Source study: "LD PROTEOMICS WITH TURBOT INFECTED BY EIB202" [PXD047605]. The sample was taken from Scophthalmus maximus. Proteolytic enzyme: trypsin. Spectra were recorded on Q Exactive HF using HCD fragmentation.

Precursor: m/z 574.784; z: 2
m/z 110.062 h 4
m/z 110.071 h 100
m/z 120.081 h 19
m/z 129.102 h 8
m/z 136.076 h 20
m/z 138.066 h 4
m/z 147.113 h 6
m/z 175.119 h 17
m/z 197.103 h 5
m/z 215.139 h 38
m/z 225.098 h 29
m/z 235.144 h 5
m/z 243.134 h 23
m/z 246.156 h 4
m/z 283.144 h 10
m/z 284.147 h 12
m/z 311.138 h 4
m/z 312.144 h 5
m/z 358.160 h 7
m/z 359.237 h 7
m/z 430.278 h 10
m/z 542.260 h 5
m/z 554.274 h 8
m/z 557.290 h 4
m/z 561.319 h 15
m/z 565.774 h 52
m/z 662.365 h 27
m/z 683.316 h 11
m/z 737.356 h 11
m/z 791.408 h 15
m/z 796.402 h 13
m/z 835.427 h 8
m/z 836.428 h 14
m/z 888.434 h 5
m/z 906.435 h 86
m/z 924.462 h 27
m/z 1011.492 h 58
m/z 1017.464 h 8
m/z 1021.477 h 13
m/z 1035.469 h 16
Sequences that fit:
  LEDETMAIAR (99%)
Modifications: none
Monoisotopic mass: 1147.5543 Da
Share of listed intensity explained: 44%
Bonds covered: 9 of 9
Peaks accounted for: y1 175.119, a2 215.139, b2 243.134, y2 246.156, b3 358.160, y3 359.237, y4 430.278, y5 561.319, precursor-H2O++ 565.774, y6 662.365, y7 791.408, y8 906.435, y9-H2O 1017.464, y9 1035.469